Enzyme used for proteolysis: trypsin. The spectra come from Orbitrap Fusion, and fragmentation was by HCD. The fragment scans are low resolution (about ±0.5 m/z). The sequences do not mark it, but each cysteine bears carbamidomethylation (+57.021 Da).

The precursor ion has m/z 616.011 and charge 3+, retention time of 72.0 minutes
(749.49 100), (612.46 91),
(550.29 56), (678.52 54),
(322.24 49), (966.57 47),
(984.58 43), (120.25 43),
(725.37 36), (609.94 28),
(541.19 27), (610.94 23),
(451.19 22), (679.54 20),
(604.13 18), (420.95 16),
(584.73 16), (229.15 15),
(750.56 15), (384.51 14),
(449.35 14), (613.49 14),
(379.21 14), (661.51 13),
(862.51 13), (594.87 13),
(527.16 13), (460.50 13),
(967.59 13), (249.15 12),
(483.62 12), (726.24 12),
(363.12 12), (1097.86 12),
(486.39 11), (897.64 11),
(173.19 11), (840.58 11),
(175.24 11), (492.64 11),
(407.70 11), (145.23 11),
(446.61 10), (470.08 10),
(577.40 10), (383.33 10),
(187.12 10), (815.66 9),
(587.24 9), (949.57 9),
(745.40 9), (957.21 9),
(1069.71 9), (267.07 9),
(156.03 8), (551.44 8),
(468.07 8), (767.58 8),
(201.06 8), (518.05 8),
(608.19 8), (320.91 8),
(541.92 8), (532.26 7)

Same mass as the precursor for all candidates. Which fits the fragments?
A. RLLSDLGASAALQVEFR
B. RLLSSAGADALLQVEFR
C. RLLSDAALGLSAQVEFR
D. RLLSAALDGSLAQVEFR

Candidate D. Matched b and y ions by option: 11 for A, 10 for B, 15 for C and 22 for D.

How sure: 99%
Annotated peaks:
  175.24 y1
  322.24 y2
  451.19 y3
  550.29 y4
  678.52 y5
  749.49 y6
  862.51 y7
  949.57 y8
  383.33 b3
  612.46 b6
  725.37 b7
  840.58 b8
  420.95 b8(2+)
  897.64 b9
  449.35 b9(2+)
  984.58 b10
  1097.86 b11
  584.73 b12(2+)
  532.26 y4-H2O
  966.57 b10-H2O
  120.25 Imm-F
  551.44 y4 isotope
  613.49 b6 isotope
  679.54 y5 isotope
  726.24 b7 isotope
  750.56 y6 isotope
  967.59 b10-H2O isotope